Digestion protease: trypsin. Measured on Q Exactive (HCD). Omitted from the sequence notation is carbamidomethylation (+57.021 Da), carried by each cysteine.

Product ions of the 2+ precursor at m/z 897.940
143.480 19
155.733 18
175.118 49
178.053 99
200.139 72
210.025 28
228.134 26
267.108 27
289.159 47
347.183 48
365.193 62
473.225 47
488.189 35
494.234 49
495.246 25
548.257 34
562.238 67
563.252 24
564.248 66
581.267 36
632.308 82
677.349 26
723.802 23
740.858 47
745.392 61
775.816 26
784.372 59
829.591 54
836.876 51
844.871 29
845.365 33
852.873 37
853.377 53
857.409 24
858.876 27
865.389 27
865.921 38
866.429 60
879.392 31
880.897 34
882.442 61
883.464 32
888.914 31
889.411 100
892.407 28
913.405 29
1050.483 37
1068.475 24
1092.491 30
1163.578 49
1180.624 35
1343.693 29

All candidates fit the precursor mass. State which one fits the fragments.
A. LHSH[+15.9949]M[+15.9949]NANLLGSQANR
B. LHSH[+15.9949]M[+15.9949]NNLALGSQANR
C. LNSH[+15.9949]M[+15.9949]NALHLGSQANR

C (LNSH[+15.9949]M[+15.9949]NALHLGSQANR). A count of matched b and y ions gives 6 for A, 6 for B and 12 for C.

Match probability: 90%
Assigned peaks:
175.12: y(1)
200.14: a(2)
228.13: b(2)
289.16: y(2)
632.31: y(6)
740.86: y(13)^2
745.39: y(7)
784.37: y(14)^2
882.44: y(8)
888.91: p-18^2
889.41: p-17^2
913.41: b(8)
1050.48: b(9)
1163.58: b(10)
1180.62: y(11)